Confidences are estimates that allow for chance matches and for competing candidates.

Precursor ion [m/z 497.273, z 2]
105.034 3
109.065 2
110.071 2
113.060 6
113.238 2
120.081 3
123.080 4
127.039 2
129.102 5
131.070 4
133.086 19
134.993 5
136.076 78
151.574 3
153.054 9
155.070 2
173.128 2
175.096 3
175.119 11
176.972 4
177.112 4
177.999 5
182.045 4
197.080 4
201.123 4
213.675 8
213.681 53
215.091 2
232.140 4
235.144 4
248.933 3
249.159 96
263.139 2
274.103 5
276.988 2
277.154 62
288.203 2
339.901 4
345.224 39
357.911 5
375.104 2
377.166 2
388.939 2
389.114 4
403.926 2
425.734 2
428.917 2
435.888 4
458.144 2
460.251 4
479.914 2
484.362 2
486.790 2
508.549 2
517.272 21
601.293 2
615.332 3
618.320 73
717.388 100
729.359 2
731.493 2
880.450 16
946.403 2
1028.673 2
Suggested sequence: LYVTGDIGR
Est. probability: 0.99
Modifications: none | Molecular formula: C44H72N12O14 | Monoisotopic mass: 992.5291 Da | Matched intensity: 71% | From protein: Slr0442 protein (slr0442, P74375) | Residues: 371-379 | Species: Synechocystis sp. | Neutral mass: 992.531 Da
Identified fragments: 136.076 = Y immonium; 173.128 = internal-VT-CO; 175.119 = y1; 201.123 = internal-VT; 232.140 = y2; 235.144 = internal-YV-CO; 249.159 = a2; 263.139 = internal-YV; 274.103 = internal-TGD; 277.154 = b2; 345.224 = y3; 460.251 = y4; 517.272 = y5; 601.293 = y6-NH3; 618.320 = y6; 717.388 = y7; 880.450 = y8

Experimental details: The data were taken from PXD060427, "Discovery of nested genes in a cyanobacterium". Species: Synechocystis sp. PCC 6803. The study combined ribosome profiling and deep proteomics to identify nested genes in the cyanobacterium Synechocystis sp. PCC 6803. FLAG-tagged proteins, including nested-gene products and their host-gene products, with sfGFP-FLAG as control, were expressed from a rhamnose-inducible plasmid and subjected to anti-FLAG co-immunoprecipitation in triplicate. Sample details: strain: PCC 6803 wild type; material: cells; genotype: wild type carrying rhamnose-inducible FLAG-tagged protein plasmid; medium: CD medium, high-density cultivation; time: 24 h after rhamnose induction; extract: anti-FLAG co-immunoprecipitation eluate. Proteolysis: trypsin. These spectra were measured on Q Exactive HF. Where isotope peaks gave a fragment's charge, it was converted to its singly charged m/z.